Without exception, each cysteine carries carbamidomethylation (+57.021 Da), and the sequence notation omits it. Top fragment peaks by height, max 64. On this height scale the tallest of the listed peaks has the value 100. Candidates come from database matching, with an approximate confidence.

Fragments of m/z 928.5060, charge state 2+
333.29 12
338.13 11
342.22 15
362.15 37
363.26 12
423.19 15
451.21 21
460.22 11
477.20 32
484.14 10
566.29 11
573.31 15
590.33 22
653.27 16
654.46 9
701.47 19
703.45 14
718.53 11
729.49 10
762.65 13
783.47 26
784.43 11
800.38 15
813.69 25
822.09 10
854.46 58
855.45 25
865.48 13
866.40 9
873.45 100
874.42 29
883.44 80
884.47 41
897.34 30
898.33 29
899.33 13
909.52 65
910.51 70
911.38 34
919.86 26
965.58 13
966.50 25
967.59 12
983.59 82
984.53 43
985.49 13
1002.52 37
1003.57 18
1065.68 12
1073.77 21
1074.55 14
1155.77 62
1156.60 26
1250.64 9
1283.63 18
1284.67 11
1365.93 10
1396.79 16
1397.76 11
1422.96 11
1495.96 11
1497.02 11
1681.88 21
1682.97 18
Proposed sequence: FNAVLRGDEAPIIVGER
How sure: 99%
Precursor mass error: +1.2 ppm
Explained intensity: 47%
Taxon: Thermaerobacillus caldiproteolyticus
Observed mass: 1854.997 Da
Stretches of unproven order: F1-A3, V4-R6, G7-D8, P11-I12, G15-E16
Identified fragments: [(873.45, "b8"), (983.59, "y9"), (1155.77, "y11"), (854.46, "y8"), (984.53, "y9 isotope"), (1002.52, "b9"), (874.42, "b8 isotope"), (1156.60, "y11 isotope"), (783.47, "y7"), (966.50, "y9-NH3"), (1681.88, "b16"), (701.47, "b6"), (1682.97, "b16 isotope"), (1003.57, "b9 isotope"), (1283.63, "b12"), (1396.79, "b13"), (573.31, "y5"), (762.65, "y14 2+"), (965.58, "y9-H2O"), (967.59, "y9-NH3 isotope"), (333.29, "b3"), (460.22, "y4"), (1397.76, "b13 isotope"), (1495.96, "b14"), (1497.02, "b14 isotope"), (1284.67, "b12 isotope"), (784.43, "y7 isotope")]

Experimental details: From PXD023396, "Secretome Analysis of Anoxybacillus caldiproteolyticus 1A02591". The sample originates from Thermaerobacillus caldiproteolyticus. Sample details: strain: 1A02591; material: culture supernatant (secretome); medium: casein medium (0.3% casein, 0.2% yeast extract, artificial seawater, pH 7.5); time: 12 h growth at 55°C; extract: TCA/acetone precipitated proteins, trypsin digest; genome: JAEILW000000000. Proteins were digested with trypsin. The mass spectrometer used was LTQ Orbitrap Elite, with CID as the fragmentation method. Fragment masses are of low resolution, good to about 0.5 m/z.